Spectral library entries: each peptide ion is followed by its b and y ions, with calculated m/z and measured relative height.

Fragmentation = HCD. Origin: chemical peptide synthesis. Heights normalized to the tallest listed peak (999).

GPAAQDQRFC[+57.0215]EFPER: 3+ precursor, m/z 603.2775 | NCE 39
155.081	680 b2
175.119	528 y1
226.119	399 b3
297.156	88 b4
304.162	25 y2
401.214	252 y3
486.238	9 b9++
548.283	330 y4
570.766	46 y8++
634.796	999 y9++
677.325	77 y5
692.309	142 y10++
756.338	208 y11++
791.857	427 y12++
827.376	556 y13++
837.356	152 y6
984.424	207 y7

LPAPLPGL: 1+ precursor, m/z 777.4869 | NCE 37
132.102	4 y1
189.123	21 y2
211.144	346 b2
282.181	174 b3
286.176	999 y3
379.234	327 b4
399.260	43 y4
492.318	54 b5
496.313	36 y5
567.350	10 y6
664.403	19 y7

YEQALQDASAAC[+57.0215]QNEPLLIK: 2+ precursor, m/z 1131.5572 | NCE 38
147.113	333 y1
260.197	330 y2
293.113	810 b2
373.281	233 y3
421.172	931 b3
486.365	98 y4
492.209	495 b4
583.418	999 y5
712.460	92 y6
826.503	87 y7
1114.593	79 y9
1185.630	97 y10
1256.667	77 y11
1343.699	108 y12
1529.763	81 y14

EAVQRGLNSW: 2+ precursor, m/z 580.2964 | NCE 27
201.087	438 b2
205.097	870 y1
292.129	999 y2
300.155	82 b3
377.714	11 b7++
406.172	141 y3
428.214	17 b4
430.722	20 y7++
434.735	59 b8++
478.251	114 b9++
480.257	104 y8++
515.775	10 y9++
519.256	20 y4
576.278	32 y5
584.315	134 b5
641.337	52 b6
732.379	229 y6
754.421	352 b7
860.437	462 y7
868.464	561 b8
955.496	445 b9
959.506	308 y8
1030.543	42 y9

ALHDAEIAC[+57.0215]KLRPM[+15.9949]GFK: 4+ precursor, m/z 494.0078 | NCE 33
147.113	999 y1
185.128	330 b2
219.111	134 b4++
294.181	137 y2
319.151	72 b6++
322.187	396 b3
351.203	115 y3
384.872	218 y9+++
408.551	97 y10+++
432.742	311 y7++
437.214	449 b4
446.246	201 y11+++
460.247	64 b12+++
496.789	250 y8++
508.251	340 b5
551.281	117 y14+++
555.274	160 b10++
576.804	576 y9++
595.291	185 y5
596.968	299 y15+++
612.323	687 y10++
637.294	999 b6
668.865	168 y11++
750.378	182 b7
751.392	184 y6
826.418	115 y14++

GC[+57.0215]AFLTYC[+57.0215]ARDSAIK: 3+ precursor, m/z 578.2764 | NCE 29
147.113	242 y1
218.059	419 b2
260.197	64 y2
289.096	259 b3
331.234	13 y3
418.266	92 y4
436.165	32 b4
460.735	21 y8++
533.293	12 y5
542.266	129 y9++
549.249	9 b5
592.790	442 y10++
649.332	572 y11++
689.394	17 y6
722.866	787 y12++
758.385	999 y13++
760.431	26 y7
920.462	69 y8
1083.525	51 y9
1184.573	85 y10
1297.657	16 y11

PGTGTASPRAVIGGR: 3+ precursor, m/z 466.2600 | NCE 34
155.081	160 b2
175.119	65 y1
256.129	39 b3
289.162	24 y3
313.151	10 b4
402.246	22 y4
413.256	26 y8++
456.772	30 y9++
492.291	78 y10++
498.267	9 b11++
501.314	11 y5
542.815	82 y11++
571.325	248 y12++
611.831	10 b14++
621.849	343 y13++
650.360	999 y14++

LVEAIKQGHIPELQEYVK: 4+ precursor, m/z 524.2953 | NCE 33
147.113	357 y1
213.160	450 b2
246.181	222 y2
342.202	101 b3
409.245	235 y3
413.239	181 b4
439.250	90 b12+++
488.782	365 b9++
503.266	947 y8++
526.324	47 b5
538.287	405 y4
545.324	111 b10++
559.808	44 y9++
584.993	28 y15+++
617.000	29 b16+++
628.007	85 y16+++
628.338	128 y10++
658.372	299 b12++
661.030	193 y17+++
666.346	329 y5
714.914	83 b13++
720.878	27 y12++
778.943	31 b14++
779.430	297 y6
784.925	133 y13++
839.499	35 b8
841.467	46 y14++
843.465	35 b15++
876.986	77 y15++
908.472	175 y7
941.507	33 y16++
974.531	45 b17++
976.557	277 b9
1005.525	999 y8
1089.641	169 b10
1118.609	30 y9

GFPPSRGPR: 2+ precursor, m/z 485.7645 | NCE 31
175.119	233 y1
205.097	33 b2
272.172	26 y2
335.193	29 y6++
383.720	999 y7++
457.254	36 y8++
669.379	170 y6
766.432	147 y7

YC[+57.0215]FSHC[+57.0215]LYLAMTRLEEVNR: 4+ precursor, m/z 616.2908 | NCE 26
175.119	14 y1
289.162	15 y2
324.101	213 b2
348.134	14 b5++
388.230	10 y3
428.149	107 b6++
444.575	34 y11+++
458.254	11 y7++
484.691	113 b7++
498.929	14 y12+++
508.778	93 y8++
517.273	12 y4
566.223	116 b8++
574.298	373 y9++
589.968	27 y14+++
609.817	999 y10++
622.765	59 b9++
635.654	140 y15+++
664.664	142 y16+++
666.359	806 y11++
713.687	943 y17+++
747.890	513 y12++
767.031	451 y18+++
804.432	150 y13++
855.291	40 b6
884.448	103 y14++
968.375	168 b7
996.493	14 y16++
1131.439	78 b8

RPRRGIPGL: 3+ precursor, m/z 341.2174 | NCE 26
132.102	690 y1
286.176	629 y3
312.196	342 b5++
368.738	337 b6++
433.272	157 y8++
445.775	999 b8++

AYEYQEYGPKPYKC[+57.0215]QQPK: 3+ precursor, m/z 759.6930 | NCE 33
147.113	411 y1
235.108	890 b2
244.166	999 y2
364.150	321 b3
372.224	120 y3
524.766	76 y8++
637.340	89 y10++
660.313	226 y5
665.850	285 y11++
747.382	371 y12++
811.903	392 y13++
875.933	254 y14++
951.472	98 y7
957.464	416 y15++
1021.986	451 y16++
1048.524	588 y8
1176.619	87 y9
1330.694	150 y11
1493.757	96 y12

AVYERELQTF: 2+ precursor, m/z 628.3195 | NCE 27
166.086	325 y1
171.113	234 b2
267.134	731 y2
334.176	32 b3
374.685	6 b6++
395.193	56 y3
431.227	25 b7++
463.219	13 b4
495.256	77 b8++
543.267	50 y8++
545.780	105 b9++
619.320	281 b5
748.362	100 b6
793.420	74 y6
861.446	405 b7
922.463	132 y7
989.505	999 b8
1085.526	597 y8
1090.553	122 b9
1184.595	8 y9

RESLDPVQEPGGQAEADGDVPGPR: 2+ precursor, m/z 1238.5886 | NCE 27
175.119	5 y1
272.172	10 y2
286.151	18 b2
426.246	57 y4
525.314	465 y5
601.294	999 b5
697.363	311 y7
812.390	6 y8
883.427	31 y9
925.474	12 b8
938.445	6 y19++
1054.516	78 b9
1208.591	6 b11
1422.661	71 y15
1551.703	5 y16
1593.750	17 b15
1779.814	125 b17
1875.883	286 y19
1951.863	128 b19